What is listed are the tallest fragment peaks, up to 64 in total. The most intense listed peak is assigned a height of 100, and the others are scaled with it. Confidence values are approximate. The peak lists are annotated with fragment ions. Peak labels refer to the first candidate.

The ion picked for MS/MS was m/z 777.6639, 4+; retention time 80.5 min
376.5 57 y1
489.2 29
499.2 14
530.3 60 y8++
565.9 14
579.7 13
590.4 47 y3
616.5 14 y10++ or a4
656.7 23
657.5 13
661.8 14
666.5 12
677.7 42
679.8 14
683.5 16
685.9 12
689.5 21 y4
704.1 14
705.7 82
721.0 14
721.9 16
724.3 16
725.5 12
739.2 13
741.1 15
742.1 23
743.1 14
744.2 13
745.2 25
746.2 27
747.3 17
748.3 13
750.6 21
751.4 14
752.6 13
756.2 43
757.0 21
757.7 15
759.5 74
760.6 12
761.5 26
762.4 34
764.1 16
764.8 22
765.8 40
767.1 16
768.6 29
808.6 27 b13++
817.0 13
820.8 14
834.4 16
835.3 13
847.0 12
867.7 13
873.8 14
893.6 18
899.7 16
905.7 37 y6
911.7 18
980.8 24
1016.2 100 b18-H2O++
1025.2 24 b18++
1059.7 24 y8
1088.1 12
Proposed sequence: (+229.16)-LTAEATGK(+42.01)DLSQESSSTAPGSEVTIK(+229.16)
Estimated confidence: confident
Lower-ranked matches: n/a
Modifications: a TMT 6/10/11-plex tag on the N-terminus, acetylation on K8 and a TMT 6/10/11-plex tag on K26
Monoisotopic mass: 3106.6287 Da
Mass error: -0.7 ppm
Explained intensity: 27%
Bonds covered: 6 of 25
Protein: Nuclear receptor coactivator 2 (NCOA2, Q15596)
Position in protein: 706-731
Precursor neutral mass: 3106.626 Da

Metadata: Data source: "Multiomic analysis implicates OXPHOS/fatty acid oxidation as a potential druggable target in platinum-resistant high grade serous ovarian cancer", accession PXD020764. Sample organism: Homo sapiens. Conditions of this sample: material: cells; health: high grade serous ovarian cancer; extract: acetyl-lysine peptide enrichment (acetylome); multiplexed conditions: cell line pairs (platinum-sensitive and resistant), carboplatin 8 h, 24 h or vehicle, plus bridge channel. Peptides were produced with trypsin as the protease. Mass spectrometer Orbitrap Fusion, fragmentation CID. Fragments were measured at unit resolution, so match them within 0.5 m/z.